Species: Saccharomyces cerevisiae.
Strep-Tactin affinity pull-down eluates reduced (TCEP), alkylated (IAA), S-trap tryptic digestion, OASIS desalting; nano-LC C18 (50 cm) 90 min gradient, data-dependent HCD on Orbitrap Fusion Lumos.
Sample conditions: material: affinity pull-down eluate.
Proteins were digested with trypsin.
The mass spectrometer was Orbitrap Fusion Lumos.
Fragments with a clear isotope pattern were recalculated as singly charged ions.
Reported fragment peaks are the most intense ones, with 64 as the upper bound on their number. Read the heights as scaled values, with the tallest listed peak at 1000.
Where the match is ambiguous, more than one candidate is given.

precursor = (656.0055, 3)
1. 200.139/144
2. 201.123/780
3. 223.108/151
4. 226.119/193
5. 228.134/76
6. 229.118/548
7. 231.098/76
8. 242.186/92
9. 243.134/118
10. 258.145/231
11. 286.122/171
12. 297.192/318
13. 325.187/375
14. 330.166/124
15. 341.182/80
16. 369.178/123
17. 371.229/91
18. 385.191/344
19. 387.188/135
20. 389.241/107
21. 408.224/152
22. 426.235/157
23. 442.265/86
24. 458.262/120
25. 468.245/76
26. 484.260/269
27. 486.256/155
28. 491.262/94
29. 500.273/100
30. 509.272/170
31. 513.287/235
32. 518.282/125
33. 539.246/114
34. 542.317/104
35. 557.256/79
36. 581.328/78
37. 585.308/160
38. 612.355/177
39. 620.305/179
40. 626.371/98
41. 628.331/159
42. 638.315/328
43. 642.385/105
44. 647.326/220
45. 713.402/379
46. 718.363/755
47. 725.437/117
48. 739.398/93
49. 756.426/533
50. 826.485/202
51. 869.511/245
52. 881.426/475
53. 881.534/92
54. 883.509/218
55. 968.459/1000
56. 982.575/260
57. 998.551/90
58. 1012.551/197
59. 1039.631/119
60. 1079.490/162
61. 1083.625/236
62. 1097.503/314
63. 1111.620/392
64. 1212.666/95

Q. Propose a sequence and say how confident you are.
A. AKLESLNLESYAEELEK [0.99]

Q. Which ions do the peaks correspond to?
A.
* 200.139 = b2
* 258.145 = y2-H2O
* 330.166 = LES internal
* 371.229 = y3-H2O
* 389.241 = y3
* 442.265 = b4
* 458.262 = KLES internal
* 500.273 = y4-H2O
* 518.282 = y4
* 642.385 = b6
* 647.326 = y5
* 718.363 = y6
* 739.398 = b7-NH3
* 756.426 = b7
* 869.511 = b8
* 881.426 = y7
* 968.459 = y8
* 998.551 = b9
* 1079.490 = y9-H2O
* 1097.503 = y9

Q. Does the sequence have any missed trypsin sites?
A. 1 missed: after K2.

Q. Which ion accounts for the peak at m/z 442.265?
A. At m/z 442.265: b4, corresponding to the first 4 residues (AKLE), charge 1+.

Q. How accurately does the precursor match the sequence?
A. Error +0.2 ppm vs. calculated m/z 656.0054.

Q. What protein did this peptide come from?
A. Transcription elongation factor SPT6 (SPT6, P23615), residues 1068 to 1084.